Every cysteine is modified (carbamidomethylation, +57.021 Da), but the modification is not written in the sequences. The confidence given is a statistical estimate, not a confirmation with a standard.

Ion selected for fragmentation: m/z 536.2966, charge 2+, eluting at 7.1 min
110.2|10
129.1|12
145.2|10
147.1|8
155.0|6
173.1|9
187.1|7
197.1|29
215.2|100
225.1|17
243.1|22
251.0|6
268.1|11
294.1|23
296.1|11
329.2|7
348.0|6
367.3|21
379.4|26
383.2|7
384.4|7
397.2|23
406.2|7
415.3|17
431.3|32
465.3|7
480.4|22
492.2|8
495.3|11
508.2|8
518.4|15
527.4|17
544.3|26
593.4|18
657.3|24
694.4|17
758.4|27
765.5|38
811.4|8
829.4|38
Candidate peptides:
* ELATLLHM(ox)K	0.99
Elemental formula: C47H82N12O14S
Calculated monoisotopic mass: 1070.5794 Da
Error: -0.7 ppm
Intensity explained: 60%
Cleavages seen: 7 of 8
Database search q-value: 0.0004
Measured neutral mass: 1070.579 Da
Order taken from the database: E1-L2
Peak assignments:
m/z 110.2: imm. H
m/z 129.1: y1-H2O
m/z 147.1: y1
m/z 215.2: a2
m/z 225.1: b2-H2O
m/z 243.1: b2
m/z 294.1: y2
m/z 296.1: b3-H2O
m/z 329.2: y5(2+)
m/z 397.2: b4-H2O
m/z 406.2: y7-H2O(2+)
m/z 415.3: b4 or y7(2+)
m/z 431.3: y3
m/z 527.4: precursor-H2O(2+)
m/z 544.3: y4
m/z 657.3: y5
m/z 758.4: y6
m/z 811.4: y7-H2O
m/z 829.4: y7

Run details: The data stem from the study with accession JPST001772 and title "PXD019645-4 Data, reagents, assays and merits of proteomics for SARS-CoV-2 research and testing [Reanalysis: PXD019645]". Digestion enzyme: trypsin. Acquisition instrument: Orbitrap Fusion Lumos. Fragment masses are of low resolution, good to about 0.5 m/z.